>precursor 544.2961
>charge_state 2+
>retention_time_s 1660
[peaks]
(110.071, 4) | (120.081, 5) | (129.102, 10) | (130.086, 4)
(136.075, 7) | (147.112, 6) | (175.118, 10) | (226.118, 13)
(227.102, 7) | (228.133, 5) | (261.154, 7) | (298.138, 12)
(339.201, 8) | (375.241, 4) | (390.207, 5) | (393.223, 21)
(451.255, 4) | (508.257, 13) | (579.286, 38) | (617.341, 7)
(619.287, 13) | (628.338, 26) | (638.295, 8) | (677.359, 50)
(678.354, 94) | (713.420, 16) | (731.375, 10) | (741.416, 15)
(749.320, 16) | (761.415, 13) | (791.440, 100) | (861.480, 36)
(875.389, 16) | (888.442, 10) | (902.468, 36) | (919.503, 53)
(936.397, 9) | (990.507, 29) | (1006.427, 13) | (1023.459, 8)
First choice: APQIVADFAR [99%]
Molecular formula: C49H78N14O14
Monoisotopic mass: 1086.5822 Da
Matched intensity: 56%
Cleavages seen: 6 of 9
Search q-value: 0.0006
Precursor neutral mass: 1086.578 Da
Residues whose order the peaks leave open: A1-P2, A6-D7, F8-A9
Marked peaks: 120.08 (imm. F); 175.12 (y_1); 226.12 (PQ internal); 339.20 (PQI internal); 393.22 (y_3); 579.29 (y_5); 677.36 (b_7-H2O); 678.35 (y_6); 791.44 (y_7); 902.47 (y_8-NH3); 919.50 (y_8)

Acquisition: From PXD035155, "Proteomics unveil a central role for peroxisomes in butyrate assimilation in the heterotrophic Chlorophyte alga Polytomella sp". The origin of the sample is Polytomella sp. SAG 198.80. Sample conditions: strain: SAG 198.80; material: cells; medium: HBP medium with butyrate (1 gC/L); time: exponential growth phase. Proteolytic enzyme: trypsin. Data acquired on Q Exactive HF.